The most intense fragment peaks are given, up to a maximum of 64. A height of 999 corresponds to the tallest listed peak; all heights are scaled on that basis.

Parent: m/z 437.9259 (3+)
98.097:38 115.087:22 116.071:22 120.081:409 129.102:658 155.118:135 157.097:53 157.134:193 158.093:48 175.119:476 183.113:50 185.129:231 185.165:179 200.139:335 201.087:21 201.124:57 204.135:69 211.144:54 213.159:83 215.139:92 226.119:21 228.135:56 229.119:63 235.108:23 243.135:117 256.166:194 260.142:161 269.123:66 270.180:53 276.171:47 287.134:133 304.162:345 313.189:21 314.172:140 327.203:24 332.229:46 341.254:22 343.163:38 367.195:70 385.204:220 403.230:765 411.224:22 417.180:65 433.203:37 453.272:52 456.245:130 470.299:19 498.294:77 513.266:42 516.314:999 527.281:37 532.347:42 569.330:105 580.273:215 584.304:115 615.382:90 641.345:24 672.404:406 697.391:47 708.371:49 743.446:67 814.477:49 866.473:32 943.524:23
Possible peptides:
#1 IAALEAAGVIVER (0.99)
PTMs: none | Elemental formula: C58H102N16O18 | Monoisotopic mass: 1310.7558 Da | Precursor error: +0.1 ppm | Matched intensity: 68% | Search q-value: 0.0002 | Protein's organism: Verticillium dahliae
Matched peaks:
516.31 → y4
403.23 → y3
129.10 → internal GV-CO
175.12 → y1
672.40 → y6
304.16 → y2
185.13 → b2
256.17 → b3
157.13 → a2
185.17 → internal VI-CO
314.17 → internal ALE
287.13 → y2-NH3
243.14 → internal LE
569.33 → b6
215.14 → internal LE-CO
615.38 → y5
213.16 → internal VI
498.29 → b5
743.45 → y7
229.12 → internal VE
201.12 → internal VE-CO
228.14 → internal AGV
157.10 → internal GV
270.18 → internal GVI
814.48 → y8
158.09 → y1-NH3
697.39 → b8
943.52 → y9
201.09 → internal EA
470.30 → a5

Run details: This sample is of Verticillium dahliae JR2 origin. Recorded for this sample: strain: JR2; material: mycelium; medium: potato dextrose medium; time: 5 days growth; extract: GFP-Trap pull-down eluate. Digestion: trypsin. These spectra were measured on Q Exactive HF. Note that fragments of known charge are reported as if singly charged.